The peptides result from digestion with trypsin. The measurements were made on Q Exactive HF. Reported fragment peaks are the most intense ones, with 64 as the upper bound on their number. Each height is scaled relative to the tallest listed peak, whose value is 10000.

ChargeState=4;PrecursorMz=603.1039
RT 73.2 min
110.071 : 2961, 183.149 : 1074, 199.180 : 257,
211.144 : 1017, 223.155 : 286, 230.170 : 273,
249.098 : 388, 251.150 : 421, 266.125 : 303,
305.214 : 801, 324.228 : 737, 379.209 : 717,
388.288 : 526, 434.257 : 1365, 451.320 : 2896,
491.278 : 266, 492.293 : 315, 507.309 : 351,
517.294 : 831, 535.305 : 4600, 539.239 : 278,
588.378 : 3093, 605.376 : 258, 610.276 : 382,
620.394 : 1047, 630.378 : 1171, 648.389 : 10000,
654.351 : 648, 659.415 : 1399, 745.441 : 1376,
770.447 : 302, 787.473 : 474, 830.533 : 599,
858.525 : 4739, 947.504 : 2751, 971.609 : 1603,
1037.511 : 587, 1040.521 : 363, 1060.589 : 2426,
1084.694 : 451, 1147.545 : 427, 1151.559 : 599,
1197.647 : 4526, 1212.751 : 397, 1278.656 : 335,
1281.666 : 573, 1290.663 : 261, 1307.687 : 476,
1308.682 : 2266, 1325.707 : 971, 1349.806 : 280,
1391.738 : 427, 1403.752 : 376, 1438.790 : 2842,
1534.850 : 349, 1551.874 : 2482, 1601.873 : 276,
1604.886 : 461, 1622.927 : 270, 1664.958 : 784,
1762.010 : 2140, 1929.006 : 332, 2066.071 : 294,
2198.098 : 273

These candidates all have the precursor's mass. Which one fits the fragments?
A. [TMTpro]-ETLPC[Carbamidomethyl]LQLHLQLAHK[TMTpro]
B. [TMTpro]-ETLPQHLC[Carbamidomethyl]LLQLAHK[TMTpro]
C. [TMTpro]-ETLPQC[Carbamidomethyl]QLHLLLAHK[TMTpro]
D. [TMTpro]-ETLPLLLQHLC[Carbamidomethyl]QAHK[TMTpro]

D fits best. b and y ions that find a matching peak: 9 for A, 9 for B, 9 for C and 22 for D.

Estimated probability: 0.99
Fragment assignments:
- 451.320: y1
- 588.378: y2
- 659.415: y3
- 787.473: y4
- 947.504: y5
- 1060.589: y6
- 1197.647: y7
- 1325.707: y8
- 1438.790: y9
- 1551.874: y10
- 1664.958: y11
- 1762.010: y12
- 434.257: b1
- 535.305: b2
- 648.389: b3
- 745.441: b4
- 858.525: b5
- 971.609: b6
- 1084.694: b7
- 1212.751: b8
- 1349.806: b9
- 1622.927: b11
- 770.447: y4-NH3
- 1308.682: y8-NH3
- 1534.850: y10-NH3
- 517.294: b2-H2O
- 630.378: b3-H2O
- 507.309: a2
- 620.394: a3
- 830.533: a5
- 183.149: internal LP-CO
- 211.144: internal LP
- 223.155: internal HL-CO
- 251.150: internal HL
- 266.125: internal QH
- 324.228: internal LPL
- 379.209: internal LQH
- 492.293: internal LLQH
- 539.239: internal QHLC[Carbamidomethyl]
- 110.071: immonium H
- 305.214: whole tag